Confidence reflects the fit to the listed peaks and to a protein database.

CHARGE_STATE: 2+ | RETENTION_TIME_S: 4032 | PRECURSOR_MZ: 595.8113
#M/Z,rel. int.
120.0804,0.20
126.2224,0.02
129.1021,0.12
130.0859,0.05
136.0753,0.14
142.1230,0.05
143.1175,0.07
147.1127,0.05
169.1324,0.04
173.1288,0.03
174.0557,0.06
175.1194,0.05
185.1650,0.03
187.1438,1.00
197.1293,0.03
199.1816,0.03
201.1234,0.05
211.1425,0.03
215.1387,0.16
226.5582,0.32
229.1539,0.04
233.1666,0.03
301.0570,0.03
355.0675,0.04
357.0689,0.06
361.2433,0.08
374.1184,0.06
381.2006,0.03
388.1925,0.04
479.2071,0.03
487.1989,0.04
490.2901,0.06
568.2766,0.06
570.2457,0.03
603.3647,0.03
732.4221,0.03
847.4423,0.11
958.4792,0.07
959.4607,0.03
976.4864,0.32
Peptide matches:
- TIEDEIETLK 99%
Modified residues: none | Calculated monoisotopic mass: 1189.6078 Da | From protein: Probable 2,3-bisphosphoglycerate-independent phosphoglycerate mutase (apgM, A0ABX5QQ66) | Termini: one end was not made by the enzyme
Peaks accounted for: 187.1438: a2, 976.4864: y8, 215.1387: b2, 129.1021: y1-H2O, 847.4423: y7, 361.2433: y3, 958.4792: y8-H2O, 490.2901: y4, 374.1184: internal-EDE, 147.1127: y1, 130.0859: y1-NH3, 197.1293: b2-H2O, 603.3647: y5, 732.4221: y6, 959.4607: y8-NH3, 570.2457: b5-H2O

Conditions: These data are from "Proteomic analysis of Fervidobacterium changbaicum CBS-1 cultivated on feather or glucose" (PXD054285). The sample derives from Fervidobacterium changbaicum. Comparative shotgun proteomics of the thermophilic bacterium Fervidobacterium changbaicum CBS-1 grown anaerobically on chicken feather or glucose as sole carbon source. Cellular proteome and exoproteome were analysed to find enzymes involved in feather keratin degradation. Proteins were digested with trypsin. Analysis was carried out on Orbitrap Exploris 480.